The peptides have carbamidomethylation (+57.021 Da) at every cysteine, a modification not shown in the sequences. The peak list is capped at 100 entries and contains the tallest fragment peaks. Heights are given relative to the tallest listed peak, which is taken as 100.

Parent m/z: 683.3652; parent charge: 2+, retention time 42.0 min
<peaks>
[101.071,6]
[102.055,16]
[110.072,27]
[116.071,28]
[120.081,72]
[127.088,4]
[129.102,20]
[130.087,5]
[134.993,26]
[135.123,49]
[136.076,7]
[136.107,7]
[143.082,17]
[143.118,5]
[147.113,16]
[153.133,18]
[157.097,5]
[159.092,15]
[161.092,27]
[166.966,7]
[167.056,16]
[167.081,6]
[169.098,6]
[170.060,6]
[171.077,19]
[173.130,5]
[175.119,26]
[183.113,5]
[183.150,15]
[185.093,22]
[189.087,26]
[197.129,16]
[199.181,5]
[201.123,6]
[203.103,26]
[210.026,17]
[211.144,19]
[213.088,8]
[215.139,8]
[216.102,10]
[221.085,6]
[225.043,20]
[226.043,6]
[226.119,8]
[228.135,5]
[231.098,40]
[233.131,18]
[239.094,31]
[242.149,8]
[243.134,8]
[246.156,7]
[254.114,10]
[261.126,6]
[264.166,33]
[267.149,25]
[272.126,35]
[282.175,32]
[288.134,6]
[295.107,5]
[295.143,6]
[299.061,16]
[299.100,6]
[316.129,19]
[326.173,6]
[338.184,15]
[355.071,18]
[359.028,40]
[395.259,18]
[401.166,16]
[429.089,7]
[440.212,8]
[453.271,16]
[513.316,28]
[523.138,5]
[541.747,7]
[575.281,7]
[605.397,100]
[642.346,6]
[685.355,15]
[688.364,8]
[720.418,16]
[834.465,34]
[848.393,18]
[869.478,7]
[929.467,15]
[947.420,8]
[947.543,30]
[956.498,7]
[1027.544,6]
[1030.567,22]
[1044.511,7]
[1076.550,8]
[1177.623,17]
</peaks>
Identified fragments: 153.133 y1, 282.175 y2, 395.259 y3, 605.397 y5, 720.418 y6, 834.465 y7, 947.543 y8, 1177.623 y10, 189.087 b2, 135.123 y1-H2O, 136.107 y1-NH3, 264.166 y2-H2O, 171.077 b2-H2O, 272.126 b3-H2O, 401.166 b4-H2O, 161.092 a2, 326.173 DPL internal, 440.212 LNDP internal, 453.271 PLIE internal, 102.055 immonium E
Candidate: STTELNDPLIEK(+6) (99%)
Mods: a heavy SILAC label on K12; Elemental formula: C52[13C]6H98N14O23; Theoretical neutral mass: 1364.7131 Da; Error: +2.0 ppm; Cleavages seen: 8 of 11; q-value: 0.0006; Protein: LIM domain only 7 (Lmo7, A0AAQ4VMW3); Protein positions: 1460-1471; Measured neutral mass: 1364.716 Da

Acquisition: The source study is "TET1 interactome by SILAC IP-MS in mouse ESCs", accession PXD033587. Material from Mus musculus was analysed. Proteins were subjected to digestion with trypsin. Acquired on LTQ Orbitrap Velos with HCD.